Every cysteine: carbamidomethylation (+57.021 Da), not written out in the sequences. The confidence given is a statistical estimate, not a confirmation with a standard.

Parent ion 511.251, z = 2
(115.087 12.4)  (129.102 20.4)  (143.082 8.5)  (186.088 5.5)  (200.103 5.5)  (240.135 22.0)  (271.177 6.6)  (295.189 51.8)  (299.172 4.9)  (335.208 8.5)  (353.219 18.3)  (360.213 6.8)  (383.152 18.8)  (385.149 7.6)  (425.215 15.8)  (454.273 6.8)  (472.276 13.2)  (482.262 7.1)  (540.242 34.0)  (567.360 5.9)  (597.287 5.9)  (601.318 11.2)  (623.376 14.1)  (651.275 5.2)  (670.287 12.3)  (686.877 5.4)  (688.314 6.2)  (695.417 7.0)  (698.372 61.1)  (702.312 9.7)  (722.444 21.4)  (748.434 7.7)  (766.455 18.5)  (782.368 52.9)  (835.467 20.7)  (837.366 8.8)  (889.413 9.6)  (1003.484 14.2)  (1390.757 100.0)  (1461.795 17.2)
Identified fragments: 782.37 [y6], 540.24 [y4], 240.14 [b2], 353.22 [b3], 425.22 [y3], 335.21 [b3-H2O], 482.26 [b4], 597.29 [b5], 651.28 [y5-H2O]
ID: [-17.0265]-QKLEDSYR
Conf.: secure, 99%
Alternatives: n/a
Formula: C44H68N12O16
Share of listed intensity explained: 25%
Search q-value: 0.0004
Organism: Homo sapiens
Measured neutral mass: 1020.487 Da
Stretches of unproven order: Q1-K2, S6-R8

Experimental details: Sample species: Homo sapiens. The study identifies proteins that interact with PD-1 in Jurkat T cells expressing Twin-Strep-tagged PD-1 after contact with SILAC heavy-labelled Raji B cells, expressing or lacking PD-L1, that present the superantigen SEE. Cells were analysed before stimulation and after 2 min of stimulation, in three independent replicates. Sample conditions: strain: Jurkat T cells with heavy-labelled Raji B cells; material: PD-1-OST affinity-purified complexes from cell lysate; extract: Strep-Tactin affinity purification. The peptides come from proteins digested with trypsin. Analysis was carried out on Orbitrap Fusion Lumos. Where isotope peaks gave a fragment's charge, it was converted to its singly charged m/z.